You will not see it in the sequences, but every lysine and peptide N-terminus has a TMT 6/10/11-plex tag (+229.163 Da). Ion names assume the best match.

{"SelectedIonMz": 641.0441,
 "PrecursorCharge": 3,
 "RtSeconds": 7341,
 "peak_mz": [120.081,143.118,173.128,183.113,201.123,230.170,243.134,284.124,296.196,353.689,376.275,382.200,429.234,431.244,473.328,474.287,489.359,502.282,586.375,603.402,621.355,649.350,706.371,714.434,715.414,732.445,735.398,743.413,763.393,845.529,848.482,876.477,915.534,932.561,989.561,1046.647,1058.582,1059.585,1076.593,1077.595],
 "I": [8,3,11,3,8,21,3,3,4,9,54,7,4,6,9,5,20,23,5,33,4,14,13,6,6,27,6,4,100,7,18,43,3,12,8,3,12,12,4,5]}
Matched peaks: y1 +K 376.28, y2 +L 489.36, y3 +N 603.40, y4 +E 732.45, y5 +L 845.53, y6 +S 932.56, b2 +SN 431.24, b3 +A 502.28, b4 +F 649.35, b5 +G 706.37, b6 +G 763.39, b7 +I 876.48, b8 +L 989.56, b9 +S 1076.59, y3-NH3 586.38, y4-H2O 714.43, y4-NH3 715.41, y6-NH3 915.53, b9-H2O 1058.58, a3 474.29, a4 621.36, a6 735.40, a7 848.48, internal LS-CO 173.13, internal LS-H2O 183.11, internal LS 201.12, internal LE 243.13, immonium F 120.08, whole tag 230.17, b9-H2O isotope 1059.59, b9 isotope 1077.60
Assignment: SNAFGGILSLENLK, probability 0.99
PTMs: only the fixed ones
Chemical formula: C81[13C]8H147N19[15N]2O25
Precursor mass error: +1.0 ppm
Intensity explained: 92%
Protein: E3 ubiquitin-protein ligase Ufd4 (Ufd4, Q9VL06)
Location: 2456-2469
Order not shown by the fragments: S1-N2

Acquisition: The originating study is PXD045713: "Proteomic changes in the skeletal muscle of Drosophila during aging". The sample was taken from Drosophila melanogaster. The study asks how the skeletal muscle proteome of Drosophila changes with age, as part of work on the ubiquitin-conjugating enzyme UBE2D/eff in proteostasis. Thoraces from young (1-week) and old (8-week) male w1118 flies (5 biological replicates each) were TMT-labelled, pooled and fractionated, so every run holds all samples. Sample conditions: run type: fraction series; strain: w1118; material: thorax (skeletal muscle), male; mixed conditions: age 1 week and 8 weeks; fraction: 8. Proteins were cut into peptides with trypsin. Spectra were acquired by HCD fragmentation; the instrument was Orbitrap Fusion.